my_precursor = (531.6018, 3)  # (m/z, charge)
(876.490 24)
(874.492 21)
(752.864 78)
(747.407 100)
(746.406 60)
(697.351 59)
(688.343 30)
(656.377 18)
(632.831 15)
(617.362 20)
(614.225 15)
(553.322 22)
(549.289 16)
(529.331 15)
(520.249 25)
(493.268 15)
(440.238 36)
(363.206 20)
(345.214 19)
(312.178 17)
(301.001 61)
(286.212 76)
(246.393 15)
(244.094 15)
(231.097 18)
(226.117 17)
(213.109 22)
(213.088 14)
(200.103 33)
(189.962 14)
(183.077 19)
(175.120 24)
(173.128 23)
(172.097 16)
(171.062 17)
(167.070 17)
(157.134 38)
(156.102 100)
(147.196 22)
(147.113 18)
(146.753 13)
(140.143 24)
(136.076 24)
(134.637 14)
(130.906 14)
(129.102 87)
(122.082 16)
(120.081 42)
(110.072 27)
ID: AQENFEKEEK[Lactyl]LR
Confidence: more likely than not, 70%
Peak annotations:
752.864	y_11-NH3^2+
746.406	y_5
697.351	y_10^2+
120.081	F immonium
200.103	b_2
688.343	y_10-H2O^2+
175.120	y_1
874.492	y_6
617.362	y_4
183.077	b_2-NH3
493.268	y_7-H2O^2+
632.831	y_9^2+

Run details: Taxon: Frankliniella sp. BIOUG14947-G11. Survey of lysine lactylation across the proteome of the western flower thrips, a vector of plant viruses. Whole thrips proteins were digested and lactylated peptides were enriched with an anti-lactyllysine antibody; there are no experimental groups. Experimental condition: material: whole insect; extract: anti-lactyllysine immunoaffinity enrichment. Proteins were digested with trypsin. Measured on Q Exactive HF (HCD).